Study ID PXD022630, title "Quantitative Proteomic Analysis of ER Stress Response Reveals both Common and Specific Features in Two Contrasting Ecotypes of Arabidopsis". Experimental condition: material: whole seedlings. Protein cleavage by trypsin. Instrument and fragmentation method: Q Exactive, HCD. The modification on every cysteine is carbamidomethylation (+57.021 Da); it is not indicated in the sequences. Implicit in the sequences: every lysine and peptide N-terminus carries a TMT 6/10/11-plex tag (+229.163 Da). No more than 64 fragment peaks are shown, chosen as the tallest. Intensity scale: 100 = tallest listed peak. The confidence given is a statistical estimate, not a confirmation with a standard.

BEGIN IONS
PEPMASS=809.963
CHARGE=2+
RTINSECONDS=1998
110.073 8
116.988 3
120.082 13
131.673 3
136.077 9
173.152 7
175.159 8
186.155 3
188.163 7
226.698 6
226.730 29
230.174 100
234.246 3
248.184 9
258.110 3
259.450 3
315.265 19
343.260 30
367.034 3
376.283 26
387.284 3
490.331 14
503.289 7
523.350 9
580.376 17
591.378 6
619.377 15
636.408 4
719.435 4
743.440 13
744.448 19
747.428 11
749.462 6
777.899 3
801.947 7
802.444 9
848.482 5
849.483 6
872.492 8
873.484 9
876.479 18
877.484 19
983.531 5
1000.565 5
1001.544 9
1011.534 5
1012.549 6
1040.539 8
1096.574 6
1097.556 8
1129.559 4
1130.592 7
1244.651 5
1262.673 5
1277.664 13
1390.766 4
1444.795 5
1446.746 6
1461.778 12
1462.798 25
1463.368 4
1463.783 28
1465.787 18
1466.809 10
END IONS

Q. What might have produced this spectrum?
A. {"LFEQEYGFK": "99%"}

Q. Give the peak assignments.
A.
F immonium: 120.082
Y immonium: 136.077
cleaved tag: 230.174
a1: 315.265
b1: 343.260
y1: 376.283
b2: 490.331
y2: 523.350
y3: 580.376
a3: 591.378
b3: 619.377
a4: 719.435
y4: 743.440
b4: 747.428
a5: 848.482
y5: 872.492
y5 isotope: 873.484
b5: 876.479
b5 isotope: 877.484
y6-NH3: 983.531
y6: 1000.565
b7: 1096.574

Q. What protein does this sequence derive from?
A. 5-oxoprolinase 1 (OXP1, Q9FIZ7), residues 615 to 623 (other genes whose proteins hold it: 4).

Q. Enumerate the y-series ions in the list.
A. y1, y2, y3, y4, y5 and y6.